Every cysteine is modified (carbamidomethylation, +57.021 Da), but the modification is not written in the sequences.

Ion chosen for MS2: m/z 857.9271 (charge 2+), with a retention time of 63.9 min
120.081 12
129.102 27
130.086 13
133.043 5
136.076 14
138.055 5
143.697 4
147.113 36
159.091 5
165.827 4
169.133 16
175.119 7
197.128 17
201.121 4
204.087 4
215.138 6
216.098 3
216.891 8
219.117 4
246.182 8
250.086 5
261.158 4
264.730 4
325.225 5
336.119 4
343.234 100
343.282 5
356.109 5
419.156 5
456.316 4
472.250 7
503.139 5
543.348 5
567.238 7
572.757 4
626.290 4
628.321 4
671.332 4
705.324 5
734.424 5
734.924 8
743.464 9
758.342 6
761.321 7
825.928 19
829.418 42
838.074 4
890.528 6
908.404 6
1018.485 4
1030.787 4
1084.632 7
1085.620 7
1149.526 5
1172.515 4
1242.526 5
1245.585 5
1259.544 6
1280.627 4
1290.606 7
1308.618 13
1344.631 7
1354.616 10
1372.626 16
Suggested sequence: (pyro)-QEDM(ox)KGHFSISIPVK
How sure: 0.99
Mods: cyclisation to pyroglutamate on the N-terminus and oxidation on M4
Formula: C76H119N19O24S
Precursor mass error: +0.0 ppm
Matched intensity: 62%
Cleavages seen: 10 of 14
Source protein: Alpha-2-macroglobulin (A2M, P01023)
Residues whose order the peaks leave open: Q1-D3, G6-H7, S9-I10
What each peak is: 343.234 (y3) | 147.113 (y1) | 129.102 (y1-H2O) | 825.928 (precursor-CH4SO^2+) | 197.128 (int. PV) | 1372.626 (b12) | 169.133 (int. PV-CO) | 130.086 (y1-NH3) | 1308.618 (b12-CH4SO) | 120.081 (Imm-F) | 1354.616 (b12-H2O) | 743.464 (y7) | 246.182 (y2) | 1084.632 (y10) | 567.238 (b5-CH4SO) | 1344.631 (a12) | 761.321 (b7-CH4SO) | 1259.544 (b11) | 890.528 (y8) | 325.225 (y3-H2O) | 503.139 (b4) | 543.348 (y5) | 1242.526 (b11-NH3) | 356.109 (b3) | 1172.515 (b10) | 456.316 (y4) | 201.121 (int. SI)

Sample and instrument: Sample from Homo sapiens. Sample details: material: wound fluid; clinical group: fingertip amputation wound; treatment: silicone finger cap. The sample was digested using trypsin. For these measurements the instrument was Q Exactive HF.